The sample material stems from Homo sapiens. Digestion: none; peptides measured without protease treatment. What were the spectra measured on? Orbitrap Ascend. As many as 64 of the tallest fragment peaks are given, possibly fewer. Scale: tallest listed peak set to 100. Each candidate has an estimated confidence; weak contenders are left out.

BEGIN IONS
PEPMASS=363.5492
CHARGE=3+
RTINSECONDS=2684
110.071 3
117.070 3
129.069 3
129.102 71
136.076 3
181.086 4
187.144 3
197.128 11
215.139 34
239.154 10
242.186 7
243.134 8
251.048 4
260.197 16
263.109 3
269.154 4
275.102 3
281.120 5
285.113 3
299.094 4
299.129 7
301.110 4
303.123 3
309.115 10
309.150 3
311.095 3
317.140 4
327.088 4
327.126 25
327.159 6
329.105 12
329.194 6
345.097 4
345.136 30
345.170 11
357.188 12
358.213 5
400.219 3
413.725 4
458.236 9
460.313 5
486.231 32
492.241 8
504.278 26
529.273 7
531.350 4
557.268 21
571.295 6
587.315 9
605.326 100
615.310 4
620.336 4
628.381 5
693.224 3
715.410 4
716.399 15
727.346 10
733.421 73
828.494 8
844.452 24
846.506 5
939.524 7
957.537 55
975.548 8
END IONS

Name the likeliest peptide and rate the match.
LEIKTSREI - 0.99

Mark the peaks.
a2 = 215.139; internal IK = 242.186; b2 = 243.134; y6-H2O++ = 358.213; y3-NH3 = 400.219; y4 = 504.278; y5-H2O = 587.315; y5 = 605.326; y6-H2O = 715.410; y6-NH3 = 716.399; y6 = 733.421; b7 = 828.494; y7 = 846.506; b8-H2O = 939.524; b8 = 957.537; y8 = 975.548
Probably mixed in: REAEAASIKI/3 at m/z 363.21, with y2 = 260.197; b3 = 357.188; y4 = 460.313; b4 = 486.231; y5 = 531.350; b5 = 557.268